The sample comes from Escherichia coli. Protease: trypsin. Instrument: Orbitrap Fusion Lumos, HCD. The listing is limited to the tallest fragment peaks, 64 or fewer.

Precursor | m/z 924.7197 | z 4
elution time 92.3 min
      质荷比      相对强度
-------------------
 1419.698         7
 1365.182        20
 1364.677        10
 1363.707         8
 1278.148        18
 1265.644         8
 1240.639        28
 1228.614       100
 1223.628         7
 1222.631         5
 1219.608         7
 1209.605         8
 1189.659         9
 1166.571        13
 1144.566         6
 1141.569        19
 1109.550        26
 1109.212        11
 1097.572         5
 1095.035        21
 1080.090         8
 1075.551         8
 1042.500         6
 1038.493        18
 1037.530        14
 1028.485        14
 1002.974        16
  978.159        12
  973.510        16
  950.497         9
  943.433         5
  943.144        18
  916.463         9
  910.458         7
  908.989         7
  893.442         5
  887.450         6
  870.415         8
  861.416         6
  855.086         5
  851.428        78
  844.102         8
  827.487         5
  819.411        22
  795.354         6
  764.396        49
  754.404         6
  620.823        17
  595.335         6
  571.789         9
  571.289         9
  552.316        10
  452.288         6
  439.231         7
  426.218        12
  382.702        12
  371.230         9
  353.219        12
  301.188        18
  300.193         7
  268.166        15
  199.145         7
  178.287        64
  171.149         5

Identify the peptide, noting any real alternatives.
VVTAPTNGAC(cam)GIVPAVLAYYDHFIESVSPDIYTR
Estimated confidence: secure

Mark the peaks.
171.149: a2; 199.145: b2; 268.166: internal-VPA; 300.193: b3; 353.219: b4-H2O; 371.230: b4; 382.702: y6^2+; 426.218: y7^2+; 439.231: y3; 452.288: internal-PAVLA; 552.316: y4; 764.396: y6; 819.411: y21^3+; 851.428: y7; 950.497: y8; 1002.974: y16^2+; 1028.485: b11; 1037.530: y9; 1038.493: y17^2+; 1095.035: y18^2+; 1109.212: y30^3+; 1109.550: y30^3+ M+1; 1141.569: b12; 1144.566: y19^2+; 1166.571: y10; 1219.608: y21-H2O^2+; 1222.631: b13-H2O; 1223.628: b13-H2O M+1; 1228.614: y21^2+; 1240.639: b13; 1265.644: b24^2+; 1278.148: y22^2+; 1364.677: b26-H2O^2+; 1365.182: b26-NH3^2+

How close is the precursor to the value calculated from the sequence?
The calculated value is m/z 924.7158, and the resulting error is +4.2 ppm.